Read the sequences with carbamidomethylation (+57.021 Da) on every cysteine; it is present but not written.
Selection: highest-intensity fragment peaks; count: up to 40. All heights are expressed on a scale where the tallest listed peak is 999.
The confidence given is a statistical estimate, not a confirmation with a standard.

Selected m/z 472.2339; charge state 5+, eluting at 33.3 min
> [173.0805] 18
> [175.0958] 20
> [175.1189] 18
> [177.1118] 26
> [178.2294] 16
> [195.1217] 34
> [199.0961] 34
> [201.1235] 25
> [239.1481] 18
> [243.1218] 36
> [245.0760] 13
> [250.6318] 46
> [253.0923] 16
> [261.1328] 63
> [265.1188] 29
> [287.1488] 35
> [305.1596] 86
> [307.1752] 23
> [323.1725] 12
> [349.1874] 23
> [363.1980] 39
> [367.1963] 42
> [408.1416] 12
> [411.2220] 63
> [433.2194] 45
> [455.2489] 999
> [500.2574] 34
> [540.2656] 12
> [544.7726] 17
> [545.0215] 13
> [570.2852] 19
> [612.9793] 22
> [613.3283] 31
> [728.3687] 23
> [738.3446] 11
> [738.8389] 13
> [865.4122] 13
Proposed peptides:
1. YEDIKSKEEQELHDIHSTR, probability 99%
Calculated monoisotopic mass: 2356.1295 Da; Error: +1.5 ppm; Matched intensity: 17%; Observed mass: 2356.133 Da; Order not shown by the fragments: Y1-D3, S6-L12, S17-T18
Explained peaks:
y1: 175.1189
y4++: 250.6318
a2: 265.1188
y5++: 307.1752
y3: 363.1980
b3: 408.1416
y7++: 433.2194
y4: 500.2574
y14+++: 570.2852
y15+++: 612.9793
y6: 728.3687
b12-NH3++: 738.3446
y12-NH3++: 738.8389

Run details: The sample was sourced from Mus musculus. Sample conditions: strain: C57; material: sensorimotor cortex homogenate; treatment: alpha-synuclein preformed fibrils; time: 3 months post-injection; extract: phosphopeptide enrichment (PolyMAC). The enzyme used for digestion was trypsin. Fragmentation by HCD; spectra measured on Orbitrap Fusion Lumos.